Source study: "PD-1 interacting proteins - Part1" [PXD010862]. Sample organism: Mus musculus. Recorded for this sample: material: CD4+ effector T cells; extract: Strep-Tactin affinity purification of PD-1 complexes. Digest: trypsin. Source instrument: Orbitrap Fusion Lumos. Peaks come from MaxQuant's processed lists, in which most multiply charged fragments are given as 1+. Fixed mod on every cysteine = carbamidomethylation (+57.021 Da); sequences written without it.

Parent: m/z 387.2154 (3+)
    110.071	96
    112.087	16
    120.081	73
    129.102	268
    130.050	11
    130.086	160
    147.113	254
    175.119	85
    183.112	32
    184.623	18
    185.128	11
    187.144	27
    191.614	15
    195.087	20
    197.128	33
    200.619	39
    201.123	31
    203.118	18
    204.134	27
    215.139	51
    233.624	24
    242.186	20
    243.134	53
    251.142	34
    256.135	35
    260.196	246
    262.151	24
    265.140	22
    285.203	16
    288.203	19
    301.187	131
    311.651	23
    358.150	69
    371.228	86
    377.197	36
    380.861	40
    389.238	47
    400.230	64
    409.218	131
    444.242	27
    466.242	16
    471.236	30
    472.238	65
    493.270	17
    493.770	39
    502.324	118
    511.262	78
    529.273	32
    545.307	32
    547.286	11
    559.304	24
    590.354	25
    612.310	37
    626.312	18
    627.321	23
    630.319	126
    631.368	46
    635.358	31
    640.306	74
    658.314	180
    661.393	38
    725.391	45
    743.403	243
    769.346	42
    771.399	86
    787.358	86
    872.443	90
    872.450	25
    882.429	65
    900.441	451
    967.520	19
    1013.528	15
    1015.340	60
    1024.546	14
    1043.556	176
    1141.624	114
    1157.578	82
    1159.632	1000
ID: RKDEELEIK (confidence 99%)
PTMs: none; Elemental formula: C49H86N14O18; Theoretical neutral mass: 1158.6245 Da; Precursor mass error: -0.1 ppm; Share of listed intensity explained: 63%; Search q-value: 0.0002; Protein: T-cell surface antigen CD2 (Cd2, P08920); Protein positions: 238-246; Stretches of unproven order: R1-K2
Peak labels:
- y1, 147.113
- y2, 260.196
- y3, 389.238
- y4, 502.324
- y5, 631.368
- b2, 285.203
- b3, 400.230
- b3²⁺, 200.619
- b4, 529.273
- b4²⁺, 265.140
- b5, 658.314
- b6, 771.399
- b7, 900.441
- b8, 1013.528
- y1-H2O, 129.102
- y1-NH3, 130.086
- y2-H2O, 242.186
- y3-H2O, 371.228
- b3-H2O²⁺, 191.614
- b4-H2O, 511.262
- b4-H2O²⁺, 256.135
- b5-H2O, 640.306
- b6-H2O²⁺, 377.197
- b7-H2O, 882.429
- a5, 630.319
- a6, 743.403
- a7, 872.450
- p, 1159.632
- imm. R-NH3, 112.087